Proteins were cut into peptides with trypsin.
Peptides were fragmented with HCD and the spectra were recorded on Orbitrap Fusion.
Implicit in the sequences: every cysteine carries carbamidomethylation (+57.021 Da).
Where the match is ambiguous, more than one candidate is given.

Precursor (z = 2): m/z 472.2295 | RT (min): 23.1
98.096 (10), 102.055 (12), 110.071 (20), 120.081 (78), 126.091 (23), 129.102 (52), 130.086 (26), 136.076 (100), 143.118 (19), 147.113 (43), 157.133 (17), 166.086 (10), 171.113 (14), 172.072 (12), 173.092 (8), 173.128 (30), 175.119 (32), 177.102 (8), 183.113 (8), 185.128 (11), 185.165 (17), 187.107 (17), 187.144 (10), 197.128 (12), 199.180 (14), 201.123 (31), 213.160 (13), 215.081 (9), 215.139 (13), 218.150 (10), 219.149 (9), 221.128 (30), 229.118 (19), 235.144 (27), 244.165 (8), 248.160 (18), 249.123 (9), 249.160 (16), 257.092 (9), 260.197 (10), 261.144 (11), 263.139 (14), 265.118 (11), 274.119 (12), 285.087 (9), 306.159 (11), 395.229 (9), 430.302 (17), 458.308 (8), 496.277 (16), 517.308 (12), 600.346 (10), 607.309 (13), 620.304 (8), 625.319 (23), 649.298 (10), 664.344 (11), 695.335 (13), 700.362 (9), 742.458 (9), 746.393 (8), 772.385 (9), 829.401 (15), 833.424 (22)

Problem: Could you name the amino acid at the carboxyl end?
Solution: Residue: lysine (K).

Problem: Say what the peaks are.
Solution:
| m/z | ion |
|---|---|
| 147.113 | y1 +K |
| 248.160 | y2 +T |
| 395.229 | y3 +F |
| 496.277 | y4 +T |
| 625.319 | y5 +E |
| 772.385 | y6 +F |
| 829.401 | y7 +G |
| 172.072 | b2 +NG |
| 129.102 | y1-H2O |
| 130.086 | y1-NH3 |
| 607.309 | y5-H2O |
| 102.055 | immonium E |
| 120.081 | immonium F |

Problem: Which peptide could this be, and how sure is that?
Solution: NGFETFTK
Confidence: high

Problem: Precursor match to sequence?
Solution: The theoretical m/z is 472.2296, which gives an error of -0.3 ppm.

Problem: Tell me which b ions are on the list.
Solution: b2.

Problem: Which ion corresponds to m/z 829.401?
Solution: The ion at m/z 829.401 is y7, corresponding to the last 7 residues (GFETFTK), charge 1+.

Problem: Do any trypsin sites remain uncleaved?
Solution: None were missed.